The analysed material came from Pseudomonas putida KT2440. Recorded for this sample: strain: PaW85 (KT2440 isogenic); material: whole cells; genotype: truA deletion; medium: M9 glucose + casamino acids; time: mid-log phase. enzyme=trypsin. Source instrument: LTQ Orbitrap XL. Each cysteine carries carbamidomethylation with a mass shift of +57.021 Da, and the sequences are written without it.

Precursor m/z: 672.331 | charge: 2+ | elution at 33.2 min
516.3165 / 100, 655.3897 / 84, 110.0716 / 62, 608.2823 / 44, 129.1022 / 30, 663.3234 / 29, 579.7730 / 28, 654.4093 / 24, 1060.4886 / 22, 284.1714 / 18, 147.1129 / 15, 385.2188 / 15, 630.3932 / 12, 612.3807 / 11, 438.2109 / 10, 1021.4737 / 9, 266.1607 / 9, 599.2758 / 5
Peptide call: KGHDYQVMTHK
How sure: confident
Runners-up: none close
Molecular formula: C58H90N18O17S
Matched intensity: 56%
Bond coverage: 7 of 10
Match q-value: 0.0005
Species: Pseudomonas putida
Residues the ladder does not order: Y5-M8
Peak identities: imm(H) 110.0716 | y1-H2O 129.1022 | y1 147.1129 | y2-H2O 266.1607 | y2 284.1714 | y3 385.2188 | b4 438.2109 | y9^2 579.7730 | b10^2 599.2758 | y10^2 608.2823 | prec-H2O^2 663.3234 | y8 1021.4737 | b9 1060.4886